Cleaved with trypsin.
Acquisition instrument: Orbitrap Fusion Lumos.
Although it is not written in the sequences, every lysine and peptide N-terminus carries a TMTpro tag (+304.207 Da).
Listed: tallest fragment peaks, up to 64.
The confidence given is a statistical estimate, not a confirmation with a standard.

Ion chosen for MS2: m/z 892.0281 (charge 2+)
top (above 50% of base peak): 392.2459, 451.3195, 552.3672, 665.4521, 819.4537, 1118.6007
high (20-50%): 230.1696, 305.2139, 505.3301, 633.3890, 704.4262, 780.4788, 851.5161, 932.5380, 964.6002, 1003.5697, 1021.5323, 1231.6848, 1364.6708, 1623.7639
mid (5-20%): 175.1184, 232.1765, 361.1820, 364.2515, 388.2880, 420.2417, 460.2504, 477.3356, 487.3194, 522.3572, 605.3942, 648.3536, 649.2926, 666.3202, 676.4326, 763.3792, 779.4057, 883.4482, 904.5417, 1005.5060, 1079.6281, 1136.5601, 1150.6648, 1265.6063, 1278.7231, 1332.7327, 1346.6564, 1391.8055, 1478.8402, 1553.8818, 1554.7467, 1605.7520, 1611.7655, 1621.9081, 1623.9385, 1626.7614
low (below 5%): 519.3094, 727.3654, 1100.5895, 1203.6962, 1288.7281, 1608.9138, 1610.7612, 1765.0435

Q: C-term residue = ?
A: Lysine, K.

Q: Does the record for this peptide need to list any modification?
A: No, none to report.

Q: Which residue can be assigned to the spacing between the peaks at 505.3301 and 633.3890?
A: The residue mass of glutamine (Q) is 128.0586, which matches the gap of 128.0589.

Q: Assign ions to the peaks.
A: 451.3195 = y1; 552.3672 = y2; 665.4521 = y3; 780.4788 = y4; 851.5161 = y5; 964.6002 = y6; 1079.6281 = y7; 1150.6648 = y8; 1278.7231 = y9; 1391.8055 = y10; 392.2459 = b1; 505.3301 = b2; 633.3890 = b3; 704.4262 = b4; 819.4537 = b5; 932.5380 = b6; 1003.5697 = b7; 1118.6007 = b8; 1231.6848 = b9; 1332.7327 = b10; 487.3194 = b2-H2O; 1100.5895 = b8-H2O; 364.2515 = a1; 477.3356 = a2; 605.3942 = a3; 676.4326 = a4; 904.5417 = a6; 1203.6962 = a9; 305.2139 = tag ion

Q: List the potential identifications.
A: SLQADLADITK
P(correct): 99%

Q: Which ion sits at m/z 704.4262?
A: m/z 704.4262 is identified as b4, representing the first 4 residues (SLQA), charge 1+.

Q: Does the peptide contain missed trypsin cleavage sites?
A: No, none.

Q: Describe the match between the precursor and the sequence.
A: The m/z should be 892.0265 in theory, so the error is +1.8 ppm.

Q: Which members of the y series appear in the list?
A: y1, y2, y3, y4, y5, y6, y7, y8, y9 and y10.